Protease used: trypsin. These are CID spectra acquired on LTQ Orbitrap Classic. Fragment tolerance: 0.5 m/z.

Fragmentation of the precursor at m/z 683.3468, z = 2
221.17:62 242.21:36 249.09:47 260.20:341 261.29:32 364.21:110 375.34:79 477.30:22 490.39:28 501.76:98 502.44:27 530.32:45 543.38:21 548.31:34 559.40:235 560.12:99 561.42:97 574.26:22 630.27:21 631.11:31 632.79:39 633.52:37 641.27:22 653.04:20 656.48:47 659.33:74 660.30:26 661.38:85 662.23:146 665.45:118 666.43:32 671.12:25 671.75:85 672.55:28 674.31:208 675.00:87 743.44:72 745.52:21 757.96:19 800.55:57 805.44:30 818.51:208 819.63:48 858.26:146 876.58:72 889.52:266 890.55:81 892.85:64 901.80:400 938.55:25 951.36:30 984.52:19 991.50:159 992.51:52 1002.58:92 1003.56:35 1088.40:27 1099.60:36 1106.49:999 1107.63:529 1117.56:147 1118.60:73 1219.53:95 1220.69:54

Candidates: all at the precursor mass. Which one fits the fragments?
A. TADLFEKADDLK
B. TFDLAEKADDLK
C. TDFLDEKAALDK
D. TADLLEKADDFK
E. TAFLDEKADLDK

TFDLAEKADDLK, listed as B.

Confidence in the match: 99%
Identified fragments: y2 at 260.20, y3 at 375.34, y4 at 490.39, y5 at 561.42, y7 at 818.51, y8 at 889.52, y9 at 1002.58, y9++ at 501.76, y10 at 1117.56, y10++ at 559.40, b2 at 249.09, b3 at 364.21, b4 at 477.30, b5 at 548.31, b7 at 805.44, b8 at 876.58, b9 at 991.50, b10 at 1106.49, b11 at 1219.53, y2-H2O at 242.21, y5-H2O at 543.38, y9-H2O at 984.52, y10-H2O at 1099.60, b5-H2O at 530.32, b6-H2O at 659.33, a2 at 221.17, precursor-H2O++ at 674.31, b6-H2O iso1 at 660.30, y7 iso1 at 819.63, y8 iso1 at 890.55, b9 iso1 at 992.51, y9 iso1 at 1003.56, b10 iso1 at 1107.63, y10 iso1 at 1118.60, b11 iso1 at 1220.69